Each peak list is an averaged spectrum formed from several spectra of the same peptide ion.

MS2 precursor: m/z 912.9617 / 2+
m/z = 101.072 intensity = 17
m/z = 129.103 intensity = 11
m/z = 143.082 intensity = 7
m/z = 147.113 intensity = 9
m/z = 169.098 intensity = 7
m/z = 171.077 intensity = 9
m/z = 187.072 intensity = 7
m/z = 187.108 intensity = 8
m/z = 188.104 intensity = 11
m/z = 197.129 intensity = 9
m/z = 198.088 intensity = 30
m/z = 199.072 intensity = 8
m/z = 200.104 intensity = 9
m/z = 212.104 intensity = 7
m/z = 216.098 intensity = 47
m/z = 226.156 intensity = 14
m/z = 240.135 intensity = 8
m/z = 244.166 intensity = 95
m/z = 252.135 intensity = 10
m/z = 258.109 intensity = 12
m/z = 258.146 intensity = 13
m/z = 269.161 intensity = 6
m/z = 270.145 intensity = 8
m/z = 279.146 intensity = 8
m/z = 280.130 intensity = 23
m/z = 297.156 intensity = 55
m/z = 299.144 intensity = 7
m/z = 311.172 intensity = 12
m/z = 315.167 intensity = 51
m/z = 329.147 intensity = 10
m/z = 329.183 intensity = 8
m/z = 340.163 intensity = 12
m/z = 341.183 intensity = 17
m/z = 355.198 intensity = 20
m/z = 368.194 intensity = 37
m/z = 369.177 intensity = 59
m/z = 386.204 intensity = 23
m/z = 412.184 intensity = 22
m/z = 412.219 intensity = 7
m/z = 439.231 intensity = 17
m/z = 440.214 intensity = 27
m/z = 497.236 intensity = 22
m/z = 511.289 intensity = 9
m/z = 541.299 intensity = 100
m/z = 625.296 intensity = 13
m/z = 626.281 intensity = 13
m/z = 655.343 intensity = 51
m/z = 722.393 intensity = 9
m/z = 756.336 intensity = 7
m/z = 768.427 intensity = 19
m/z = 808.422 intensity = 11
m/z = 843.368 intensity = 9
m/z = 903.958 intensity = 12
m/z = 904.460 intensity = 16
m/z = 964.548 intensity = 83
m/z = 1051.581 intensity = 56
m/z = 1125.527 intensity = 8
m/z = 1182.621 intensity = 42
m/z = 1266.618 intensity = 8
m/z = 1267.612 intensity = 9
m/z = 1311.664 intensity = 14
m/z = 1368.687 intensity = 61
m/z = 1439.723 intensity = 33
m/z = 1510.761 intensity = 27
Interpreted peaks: a1 at 101.072; y1-H2O at 129.103; AA internal at 143.082; y1 at 147.113; PA internal at 169.098; GE internal at 187.072; SV internal at 187.108; a2 at 188.104; PV internal at 197.129; b2-H2O at 198.088; b2-NH3 at 199.072; AAG internal at 200.104; NP internal at 212.104; b2 at 216.098; y2-H2O at 226.156; SVA-H2O internal at 240.135; y2 at 244.166; AGE internal at 258.109; SVA internal at 258.146; b3-H2O at 297.156; b3 at 315.167; AAGE internal at 329.147; SVAA internal at 329.183; y3-H2O at 355.198; b4-H2O at 368.194; b4-NH3 at 369.177; b4 at 386.204; NPAE internal at 412.184; b5-H2O at 439.231; b5-NH3 at 440.214; b6-NH3 at 497.236; y5 at 541.299; b7-H2O at 625.296; b7-NH3 at 626.281; y6 at 655.343; b8-H2O at 756.336; y7 at 768.427; b9-H2O at 843.368; precursor-H2O 2+ at 903.958; precursor-H2O 2+ isotope at 904.460; y9 at 964.548; y10 at 1051.581; y11 at 1182.621; b13-H2O at 1266.618; b13-NH3 at 1267.612; y12 at 1311.664; y13 at 1368.687; y14 at 1439.723; y15 at 1510.761
Ranking:
1. QSVAAGEMSPVINPAEPK (confident)
PTMs: none
Calculated mass: 1823.9087 Da
Matched intensity: 89%
Cleavages seen: 13 of 17
Order not shown by the fragments: Q1-S2, P10-V11, P14-E16

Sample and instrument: Organism of origin: Escherichia coli. Dissociation method: HCD.